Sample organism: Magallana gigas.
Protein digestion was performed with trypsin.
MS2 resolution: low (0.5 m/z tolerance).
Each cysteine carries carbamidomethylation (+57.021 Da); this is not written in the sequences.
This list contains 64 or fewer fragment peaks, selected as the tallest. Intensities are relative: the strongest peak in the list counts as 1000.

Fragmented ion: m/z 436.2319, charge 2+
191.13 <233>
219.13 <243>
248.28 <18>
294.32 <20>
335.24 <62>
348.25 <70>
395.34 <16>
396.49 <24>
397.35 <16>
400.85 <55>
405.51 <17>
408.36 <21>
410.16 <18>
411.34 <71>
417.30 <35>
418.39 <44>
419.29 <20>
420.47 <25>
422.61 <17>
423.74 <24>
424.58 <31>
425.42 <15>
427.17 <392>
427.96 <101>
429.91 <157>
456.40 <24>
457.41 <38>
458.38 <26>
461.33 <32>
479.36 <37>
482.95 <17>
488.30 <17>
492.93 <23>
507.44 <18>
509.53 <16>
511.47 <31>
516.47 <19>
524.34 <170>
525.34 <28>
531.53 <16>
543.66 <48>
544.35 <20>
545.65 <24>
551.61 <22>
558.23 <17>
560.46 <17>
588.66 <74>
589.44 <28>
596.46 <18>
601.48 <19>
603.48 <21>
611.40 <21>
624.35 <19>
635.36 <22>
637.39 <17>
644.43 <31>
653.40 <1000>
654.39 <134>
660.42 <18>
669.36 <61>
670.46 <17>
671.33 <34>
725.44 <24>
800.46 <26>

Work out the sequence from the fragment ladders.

The neutral mass calculated from the precursor m/z 436.2319 and charge 2+ is 870.449 Da.

The y-ion series, read from the C-terminus, with a start of 19.018 (water plus a proton):
y? 411.34: +392.32 = a stretch that the mass alone does not identify
y? 524.34: +113.00 = L/I
y? 653.40: +129.06 = E
y? 800.46: +147.06 = F
From the last y ion up to MH+: 71.00 = A

Series: b; read from: N-terminus; start: a proton (1.007):
b2 219.13: +218.12 = possibly A + F, or A + M(+15.99), or M + S (order not shown)
b3 348.25: +129.12 = E
b4 461.33: +113.08 = L/I
b6 725.44: +264.11 = possibly T + Y (order not shown)
Going from the last b ion to the whole peptide (MH+ minus water): 128.01 = K/Q

What the steps support is AFEL<264.11>(K/Q); they leave the rest open. L is written for L/I.

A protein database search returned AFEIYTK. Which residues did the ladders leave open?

YT weighs 264.111, for the gap of 264.11.
Its calculated mass is 870.449 Da, and the precursor gives 870.449.

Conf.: 0.99
Peak identities:
a2: 191.13
b2: 219.13
b3: 348.25
y6(2+): 400.85
y3: 411.34
p-18(2+): 427.17
b4: 461.33
y4: 524.34
y4 isotope: 525.34
y5-18: 635.36
y5: 653.40
y5 isotope: 654.39
b6: 725.44
y6: 800.46